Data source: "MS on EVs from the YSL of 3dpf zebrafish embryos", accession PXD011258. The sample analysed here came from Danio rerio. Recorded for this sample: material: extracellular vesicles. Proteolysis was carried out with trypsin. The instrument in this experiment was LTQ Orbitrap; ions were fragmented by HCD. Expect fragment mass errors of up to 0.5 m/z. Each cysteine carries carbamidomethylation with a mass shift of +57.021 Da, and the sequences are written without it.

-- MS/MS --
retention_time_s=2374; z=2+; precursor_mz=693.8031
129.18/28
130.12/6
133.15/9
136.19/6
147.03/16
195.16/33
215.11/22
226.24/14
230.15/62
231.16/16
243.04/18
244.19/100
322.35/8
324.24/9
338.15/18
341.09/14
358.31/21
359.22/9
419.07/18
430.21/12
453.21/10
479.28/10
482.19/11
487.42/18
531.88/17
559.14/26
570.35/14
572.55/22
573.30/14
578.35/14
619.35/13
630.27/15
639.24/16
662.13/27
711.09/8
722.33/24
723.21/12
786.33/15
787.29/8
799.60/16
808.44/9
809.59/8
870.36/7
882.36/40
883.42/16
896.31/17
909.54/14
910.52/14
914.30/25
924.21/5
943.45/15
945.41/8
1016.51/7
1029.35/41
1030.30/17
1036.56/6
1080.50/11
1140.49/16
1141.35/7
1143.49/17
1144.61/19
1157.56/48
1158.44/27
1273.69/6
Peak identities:
129.18,y1-18
136.19,imm. Y
147.03,y1
226.24,y2-18
230.15,b2
244.19,y2
341.09,b3-17
358.31,b3
359.22,y3
430.21,y4
559.14,y5
722.33,y6
723.21,y6+i
882.36,y7
883.42,y7+i
1029.35,y8
1030.30,y8+i
1140.49,y9-17
1141.35,y9-17+i
1143.49,b9
1157.56,y9
1158.44,y9+i
Hits: {"TQQFCYEADPK": "99%"}
Molecular formula: C60H87N15O21S | Precursor mass error: -0.4 ppm | Explained intensity: 50% | Backbone bonds with an ion: 9 of 10 | From protein: Alpha-1,4 glucan phosphorylase (pygl, Q5RKM9) | Species: Danio rerio